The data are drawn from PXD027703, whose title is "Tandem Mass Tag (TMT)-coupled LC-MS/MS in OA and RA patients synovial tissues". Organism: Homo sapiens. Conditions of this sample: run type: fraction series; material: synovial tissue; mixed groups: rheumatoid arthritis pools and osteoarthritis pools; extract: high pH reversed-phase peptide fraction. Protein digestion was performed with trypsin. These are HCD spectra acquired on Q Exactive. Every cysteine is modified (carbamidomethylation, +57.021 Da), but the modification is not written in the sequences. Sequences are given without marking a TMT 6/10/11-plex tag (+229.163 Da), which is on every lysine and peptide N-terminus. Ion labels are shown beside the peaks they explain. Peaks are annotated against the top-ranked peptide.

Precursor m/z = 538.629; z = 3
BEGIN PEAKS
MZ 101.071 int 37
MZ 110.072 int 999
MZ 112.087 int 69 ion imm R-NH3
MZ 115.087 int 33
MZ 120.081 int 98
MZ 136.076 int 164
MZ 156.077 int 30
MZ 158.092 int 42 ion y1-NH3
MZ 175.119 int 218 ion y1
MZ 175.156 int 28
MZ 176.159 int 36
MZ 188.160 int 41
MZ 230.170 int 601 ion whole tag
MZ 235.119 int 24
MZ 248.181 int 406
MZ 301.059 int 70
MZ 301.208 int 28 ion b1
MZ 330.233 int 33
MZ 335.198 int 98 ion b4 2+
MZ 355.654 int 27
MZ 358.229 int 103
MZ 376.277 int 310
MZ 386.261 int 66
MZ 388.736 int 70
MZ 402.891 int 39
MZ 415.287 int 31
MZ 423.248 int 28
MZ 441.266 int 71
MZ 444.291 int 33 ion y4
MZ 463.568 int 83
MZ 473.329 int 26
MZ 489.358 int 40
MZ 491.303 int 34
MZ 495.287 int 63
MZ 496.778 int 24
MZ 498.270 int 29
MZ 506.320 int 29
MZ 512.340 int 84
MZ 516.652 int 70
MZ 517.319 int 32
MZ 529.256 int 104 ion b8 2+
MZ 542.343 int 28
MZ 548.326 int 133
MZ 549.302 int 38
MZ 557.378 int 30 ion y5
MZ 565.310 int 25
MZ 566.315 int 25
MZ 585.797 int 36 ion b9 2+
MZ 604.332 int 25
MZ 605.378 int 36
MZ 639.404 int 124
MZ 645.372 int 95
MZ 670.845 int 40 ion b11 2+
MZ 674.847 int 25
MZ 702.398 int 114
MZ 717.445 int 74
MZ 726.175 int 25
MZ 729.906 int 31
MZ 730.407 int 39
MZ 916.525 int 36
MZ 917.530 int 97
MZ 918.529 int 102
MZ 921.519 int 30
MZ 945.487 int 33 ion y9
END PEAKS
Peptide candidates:
* ARPN(deam)CGGNLLGVR (0.50)
Neutral mass: 1612.865 Da